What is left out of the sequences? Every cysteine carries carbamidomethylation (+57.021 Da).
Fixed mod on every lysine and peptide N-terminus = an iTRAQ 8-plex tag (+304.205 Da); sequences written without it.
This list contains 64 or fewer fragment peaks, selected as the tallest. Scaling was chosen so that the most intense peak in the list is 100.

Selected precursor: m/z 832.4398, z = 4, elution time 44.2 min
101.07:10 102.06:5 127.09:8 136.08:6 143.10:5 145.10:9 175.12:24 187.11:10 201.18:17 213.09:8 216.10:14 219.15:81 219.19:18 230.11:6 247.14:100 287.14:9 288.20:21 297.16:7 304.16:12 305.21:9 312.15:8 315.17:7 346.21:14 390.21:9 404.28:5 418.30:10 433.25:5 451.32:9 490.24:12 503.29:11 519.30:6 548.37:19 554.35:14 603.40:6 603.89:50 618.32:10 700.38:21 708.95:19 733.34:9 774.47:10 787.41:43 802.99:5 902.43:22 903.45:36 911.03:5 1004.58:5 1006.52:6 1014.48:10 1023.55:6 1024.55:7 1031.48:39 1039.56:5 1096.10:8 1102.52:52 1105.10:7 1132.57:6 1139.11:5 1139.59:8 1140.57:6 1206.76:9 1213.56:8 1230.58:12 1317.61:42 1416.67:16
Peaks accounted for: 101.07 -> Q immonium, 102.06 -> E immonium, 175.12 -> y1, 287.14 -> internal TQG, 305.21 -> whole tag, 390.21 -> y3, 404.28 -> b1, 503.29 -> y4, 519.30 -> b2, 554.35 -> b5++, 603.89 -> b6++, 618.32 -> y5, 708.95 -> b8++, 733.34 -> y6, 774.47 -> b9++, 802.99 -> b10++, 903.45 -> y8, 911.03 -> b12++, 1014.48 -> y9-NH3, 1132.57 -> y10, 1139.59 -> b17-H2O++, 1206.76 -> b6
Peptide candidates:
1) VDKGVVPLMGSEGESTTQGLDDLSQR	0.99
Formula: C126[13C]14H236N38[15N]2O50S; Calculated monoisotopic mass: 3325.7285 Da; Error: +0.5 ppm; Share of listed intensity explained: 28%; Bond coverage: 15 of 25; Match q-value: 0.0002; Neutral mass: 3325.730 Da; Order not fixed by the main ion series: K3-V5, P7-L8, S11-E12, G13-T16, T17-Q18, G19-L20, S24-Q25

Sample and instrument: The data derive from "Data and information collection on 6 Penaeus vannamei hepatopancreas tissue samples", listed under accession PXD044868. The sample comes from Penaeus vannamei. Conditions of this sample: material: hepatopancreas; treatment: white spot syndrome virus infection; time: 12 h post infection. The proteins were cleaved with trypsin. Acquisition instrument: Q Exactive HF.